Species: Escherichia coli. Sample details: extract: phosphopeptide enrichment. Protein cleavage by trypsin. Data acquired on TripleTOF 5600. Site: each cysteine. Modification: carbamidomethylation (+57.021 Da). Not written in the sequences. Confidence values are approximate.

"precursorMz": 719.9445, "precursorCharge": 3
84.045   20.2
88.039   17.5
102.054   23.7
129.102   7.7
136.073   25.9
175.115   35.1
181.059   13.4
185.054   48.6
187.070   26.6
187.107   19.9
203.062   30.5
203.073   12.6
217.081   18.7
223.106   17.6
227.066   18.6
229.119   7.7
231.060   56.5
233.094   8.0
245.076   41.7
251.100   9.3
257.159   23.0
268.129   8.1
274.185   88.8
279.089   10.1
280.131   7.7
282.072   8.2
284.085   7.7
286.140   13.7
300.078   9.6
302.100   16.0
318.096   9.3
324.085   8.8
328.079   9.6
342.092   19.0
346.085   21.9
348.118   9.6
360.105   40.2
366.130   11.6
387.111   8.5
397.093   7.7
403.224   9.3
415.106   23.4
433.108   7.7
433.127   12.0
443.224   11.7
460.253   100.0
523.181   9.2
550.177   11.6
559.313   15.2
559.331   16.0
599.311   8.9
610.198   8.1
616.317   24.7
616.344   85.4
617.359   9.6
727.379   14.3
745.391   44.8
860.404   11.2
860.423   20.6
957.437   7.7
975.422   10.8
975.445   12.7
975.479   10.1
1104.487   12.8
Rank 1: DDDSYDEDVEDDEGVGEVR, very high
Theoretical neutral mass: 2156.8142 Da
Share of listed intensity explained: 75%
Bond coverage: 13 of 18
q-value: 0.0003
Protein: Cell division protein ZipA (zipA, Q8X492)
Residues: 49-67
Taxon: Escherichia coli
Measured neutral mass: 2156.812 Da
Peak labels: {"y4": 460.253, "y2": 274.185, "y6": 616.344, "b2": 231.060, "y7": 745.391, "internal DE": 245.076, "internal DED": 360.105, "y1": 175.115, "a2": 203.062, "internal EG": 187.070, "Y immonium": 136.073, "E immonium": 102.054, "b4-H2O": 415.106, "y2-NH3": 257.159, "b3": 346.085, "E-H2O immonium": 84.045, "internal DED-H2O": 342.092, "internal DE-CO": 217.081, "internal DE-H2O": 227.066, "internal SY-CO": 223.106, "a1": 88.039, "y5": 559.313, "y7-H2O": 727.379, "internal EGV": 286.140, "y10": 1104.487, "y9": 975.445, "b4": 433.127, "y4-NH3": 443.224, "internal DSY": 366.130, "y8": 860.404, "b3-H2O": 328.079, "internal DSY-H2O": 348.118, "a3": 318.096, "internal SY": 251.100, "y3": 403.224, "y6-NH3": 599.311, "internal EGV-H2O": 268.129, "y9-H2O": 957.437, "internal VE": 229.119}